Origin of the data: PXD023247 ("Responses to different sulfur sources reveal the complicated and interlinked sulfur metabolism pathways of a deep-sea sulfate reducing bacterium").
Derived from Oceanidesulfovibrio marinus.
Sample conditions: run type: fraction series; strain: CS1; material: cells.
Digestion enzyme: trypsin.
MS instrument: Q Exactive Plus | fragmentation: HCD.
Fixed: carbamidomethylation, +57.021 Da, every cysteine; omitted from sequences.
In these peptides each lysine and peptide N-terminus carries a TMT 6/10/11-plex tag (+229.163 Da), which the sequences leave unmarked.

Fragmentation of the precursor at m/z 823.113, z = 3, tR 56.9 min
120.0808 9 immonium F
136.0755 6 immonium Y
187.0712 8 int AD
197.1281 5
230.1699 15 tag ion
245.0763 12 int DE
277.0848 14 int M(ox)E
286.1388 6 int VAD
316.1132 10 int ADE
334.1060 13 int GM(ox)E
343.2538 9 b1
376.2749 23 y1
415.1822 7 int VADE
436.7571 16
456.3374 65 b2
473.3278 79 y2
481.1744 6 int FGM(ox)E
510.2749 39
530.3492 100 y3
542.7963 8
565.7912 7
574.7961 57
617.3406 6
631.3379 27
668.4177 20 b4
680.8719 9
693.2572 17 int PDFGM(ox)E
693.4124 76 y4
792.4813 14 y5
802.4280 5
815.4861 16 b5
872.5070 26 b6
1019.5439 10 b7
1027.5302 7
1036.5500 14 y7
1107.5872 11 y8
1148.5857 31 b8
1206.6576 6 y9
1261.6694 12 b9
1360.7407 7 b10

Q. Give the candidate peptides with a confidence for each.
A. LIPDFGM(ox)EIVADEVYGPK
Assignment confidence: 0.99

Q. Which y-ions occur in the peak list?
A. y1, y2, y3, y4, y5, y7, y8 and y9.